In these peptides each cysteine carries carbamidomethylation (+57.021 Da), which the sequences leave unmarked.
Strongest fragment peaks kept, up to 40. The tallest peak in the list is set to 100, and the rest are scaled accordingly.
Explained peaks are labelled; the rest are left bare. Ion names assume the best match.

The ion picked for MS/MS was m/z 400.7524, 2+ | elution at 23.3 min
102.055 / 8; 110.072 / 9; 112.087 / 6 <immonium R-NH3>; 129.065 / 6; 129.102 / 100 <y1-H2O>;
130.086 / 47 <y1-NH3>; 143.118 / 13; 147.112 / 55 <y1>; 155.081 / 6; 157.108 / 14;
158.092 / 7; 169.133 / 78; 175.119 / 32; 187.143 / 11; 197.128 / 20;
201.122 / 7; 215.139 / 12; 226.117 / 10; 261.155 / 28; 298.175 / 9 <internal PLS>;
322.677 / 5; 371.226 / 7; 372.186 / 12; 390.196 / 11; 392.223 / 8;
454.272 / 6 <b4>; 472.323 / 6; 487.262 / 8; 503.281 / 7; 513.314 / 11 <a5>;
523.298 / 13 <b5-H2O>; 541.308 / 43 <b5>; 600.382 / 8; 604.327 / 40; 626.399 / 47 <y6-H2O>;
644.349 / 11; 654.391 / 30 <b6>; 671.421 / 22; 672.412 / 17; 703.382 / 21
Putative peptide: RPLSSLK, 80%
Observed mass: 799.490 Da

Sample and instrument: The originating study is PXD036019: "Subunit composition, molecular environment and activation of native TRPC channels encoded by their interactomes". Species in the dataset: Mus musculus and Rattus norvegicus. The sample: material: brain plasma membrane-enriched fraction; genotype: TRPC1 knockout; treatment: affinity purification with anti-TRPC1 antibodies (1A+1B); extract: solubilised in ComplexioLyte CL-91. The proteins underwent trypsin digestion.